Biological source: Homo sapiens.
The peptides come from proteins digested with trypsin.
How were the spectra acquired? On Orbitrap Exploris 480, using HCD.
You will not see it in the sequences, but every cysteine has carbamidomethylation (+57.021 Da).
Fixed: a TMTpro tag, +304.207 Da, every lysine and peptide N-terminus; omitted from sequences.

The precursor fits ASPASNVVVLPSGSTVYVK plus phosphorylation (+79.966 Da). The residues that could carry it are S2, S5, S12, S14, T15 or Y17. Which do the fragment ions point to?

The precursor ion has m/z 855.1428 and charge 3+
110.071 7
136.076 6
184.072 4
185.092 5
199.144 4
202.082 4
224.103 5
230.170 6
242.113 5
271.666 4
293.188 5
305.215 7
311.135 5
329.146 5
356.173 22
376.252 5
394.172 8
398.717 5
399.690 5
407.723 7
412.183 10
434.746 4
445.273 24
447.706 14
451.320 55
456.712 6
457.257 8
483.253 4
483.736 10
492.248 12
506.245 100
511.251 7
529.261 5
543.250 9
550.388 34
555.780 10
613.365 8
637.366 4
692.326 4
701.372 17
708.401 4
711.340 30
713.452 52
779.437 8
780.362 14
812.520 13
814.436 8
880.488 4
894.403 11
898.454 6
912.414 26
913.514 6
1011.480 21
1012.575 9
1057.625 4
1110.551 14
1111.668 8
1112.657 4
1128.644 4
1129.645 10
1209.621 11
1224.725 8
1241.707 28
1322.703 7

Take b2 at 543.250 and b4 at 711.340: this evidence fits S2 and not S5. On the basis of b4 at 711.340, b6 at 912.414 and y9 at 1241.707, the site that fits is S2, not S12. A fit to b4 at 711.340, b6 at 912.414 and y9 at 1241.707 is obtained with S2 and not with S14. Answer: S2 (AS(+79.97)PASNVVVLPSGSTVYVK).

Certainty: confident
What each peak is:
136.076	immonium Y
184.072	int(SN-H2O)
185.092	int(PS)
199.144	int(VV)
202.082	int(SN)
224.103	int(PSG-H2O)
242.113	int(PSG)
305.215	tag ion
329.146	int(PSGS)
376.252	b1
445.273	b2-H3PO4
451.320	y1
529.261	int(PSGSTV)
543.250	b2
550.388	y2
613.365	b4-H3PO4
711.340	b4
713.452	y3
780.362	b5-H2O
812.520	y4
814.436	b6-H3PO4
894.403	b6-H2O
912.414	b6
913.514	b7-H3PO4
1011.480	b7
1012.575	b8-H3PO4
1057.625	y7
1110.551	b8
1209.621	b9
1224.725	b10-H3PO4
1241.707	y9
1322.703	b10